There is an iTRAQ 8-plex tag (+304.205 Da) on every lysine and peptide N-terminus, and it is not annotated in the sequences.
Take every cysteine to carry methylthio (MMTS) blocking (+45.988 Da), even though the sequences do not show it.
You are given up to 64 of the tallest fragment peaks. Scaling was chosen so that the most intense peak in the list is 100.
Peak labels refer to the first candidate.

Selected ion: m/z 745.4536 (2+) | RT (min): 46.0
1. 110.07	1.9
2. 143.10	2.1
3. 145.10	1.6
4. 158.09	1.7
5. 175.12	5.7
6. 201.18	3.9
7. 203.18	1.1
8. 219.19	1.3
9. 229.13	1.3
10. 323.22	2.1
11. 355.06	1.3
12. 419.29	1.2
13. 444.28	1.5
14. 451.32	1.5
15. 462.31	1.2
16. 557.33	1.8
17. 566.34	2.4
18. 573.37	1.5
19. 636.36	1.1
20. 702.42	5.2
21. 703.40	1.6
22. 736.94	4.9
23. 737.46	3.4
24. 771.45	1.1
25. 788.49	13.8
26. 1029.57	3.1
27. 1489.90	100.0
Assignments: prec (1489.90); b4 (788.49); y1 (175.12); y6 (702.42); prec-NH3(2+) (736.94); b7(2+) (566.34); b7-H2O(2+) (557.33); y1-NH3 (158.09); y5 (573.37); y2-NH3 (229.13)
Sequences that fit: {"RVLDELTLAR": 0.90}
Formula: C58[13C]7H116N19[15N]O19 | Precursor mass error: -0.3 ppm | Share of listed intensity explained: 82% | Bonds covered: 4 of 9 | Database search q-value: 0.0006 | Precursor neutral mass: 1488.893 Da | Order not fixed by the main ion series: R1-D4, L6-T7, L8-A9

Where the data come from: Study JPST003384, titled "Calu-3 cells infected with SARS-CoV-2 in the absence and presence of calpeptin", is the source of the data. The analysed material came from Homo sapiens. Sample conditions: strain: Calu-3; material: cells. The peptides result from digestion with trypsin. The instrument in this experiment was TripleTOF 5600.